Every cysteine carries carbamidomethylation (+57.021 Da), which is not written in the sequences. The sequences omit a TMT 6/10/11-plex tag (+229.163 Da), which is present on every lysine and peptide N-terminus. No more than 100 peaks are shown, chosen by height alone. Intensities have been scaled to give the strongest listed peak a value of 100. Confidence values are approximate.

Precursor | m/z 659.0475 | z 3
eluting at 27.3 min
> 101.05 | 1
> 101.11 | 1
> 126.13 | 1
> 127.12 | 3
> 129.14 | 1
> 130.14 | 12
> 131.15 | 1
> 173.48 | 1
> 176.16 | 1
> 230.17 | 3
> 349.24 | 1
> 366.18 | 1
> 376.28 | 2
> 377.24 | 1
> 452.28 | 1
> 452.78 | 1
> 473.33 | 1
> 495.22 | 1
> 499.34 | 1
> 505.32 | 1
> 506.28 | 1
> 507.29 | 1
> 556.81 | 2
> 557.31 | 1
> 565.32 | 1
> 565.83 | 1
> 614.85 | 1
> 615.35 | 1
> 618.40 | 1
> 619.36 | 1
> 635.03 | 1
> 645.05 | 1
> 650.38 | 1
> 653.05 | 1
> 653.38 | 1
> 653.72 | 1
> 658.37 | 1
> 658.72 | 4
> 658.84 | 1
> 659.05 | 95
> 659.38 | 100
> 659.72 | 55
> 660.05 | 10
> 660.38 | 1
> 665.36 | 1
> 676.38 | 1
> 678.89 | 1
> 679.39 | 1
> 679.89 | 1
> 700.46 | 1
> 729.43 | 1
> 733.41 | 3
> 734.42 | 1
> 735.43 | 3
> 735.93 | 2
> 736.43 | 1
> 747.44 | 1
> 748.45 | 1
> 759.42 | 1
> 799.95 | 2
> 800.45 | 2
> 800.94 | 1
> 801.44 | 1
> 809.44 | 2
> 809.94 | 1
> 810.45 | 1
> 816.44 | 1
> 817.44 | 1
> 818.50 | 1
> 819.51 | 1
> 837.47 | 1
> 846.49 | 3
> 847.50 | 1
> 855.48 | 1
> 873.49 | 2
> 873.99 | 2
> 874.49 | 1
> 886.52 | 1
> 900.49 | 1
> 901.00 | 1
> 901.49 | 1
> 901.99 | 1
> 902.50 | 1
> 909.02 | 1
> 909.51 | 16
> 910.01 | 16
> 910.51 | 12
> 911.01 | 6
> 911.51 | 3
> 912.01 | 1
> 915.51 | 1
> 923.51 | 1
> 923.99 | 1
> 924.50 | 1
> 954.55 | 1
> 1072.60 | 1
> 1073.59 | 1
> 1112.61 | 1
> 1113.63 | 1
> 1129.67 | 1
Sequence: FELGGIPERELEK (confident)
PTMs: only the fixed ones; Chemical formula: C84[13C]8H149N19[15N]2O26; Theoretical neutral mass: 1974.1192 Da; Bonds covered: 11 of 12; Cleavage: one end was not made by the enzyme
Fragment ions: reporter at 126.13, reporter at 127.12, reporter at 129.14, reporter at 130.14, reporter at 131.15, tag ion at 230.17, a1 at 349.24, y1 at 376.28, b1 at 377.24, y5^2 at 452.28, y5^2+i at 452.78, y2 at 505.32, b2 at 506.28, y7-NH3^2 at 556.81, y7-NH3^2+i at 557.31, y7^2 at 565.32, y7^2+i at 565.83, b9^2 at 614.85, b9^2+i at 615.35, y3 at 618.40, b3 at 619.36, y9^2 at 650.38, precursor-H2O^3 at 653.05, precursor-H2O^3+i at 653.38, precursor-H2O^3+2i at 653.72, precursor^3 at 659.05, precursor^3+i at 659.38, precursor^3+2i at 659.72, precursor^3+3i at 660.05, b4 at 676.38, y10^2 at 678.89, y4-H2O at 729.43, b5 at 733.41, b5+i at 734.42, y11^2 at 735.43, y11^2+i at 735.93, y11^2+2i at 736.43, y4 at 747.44, y4+i at 748.45, y12^2 at 799.95, a6 at 818.50, b6 at 846.49, b6+i at 847.50, y5-NH3 at 886.52, b8 at 1072.60, b8+i at 1073.59, y7-NH3 at 1112.61

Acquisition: The sample was taken from Chlamydomonas reinhardtii. Conditions of this sample: material: extracellular vesicles from culture medium. Digest: trypsin. Instrument: Orbitrap Fusion, HCD.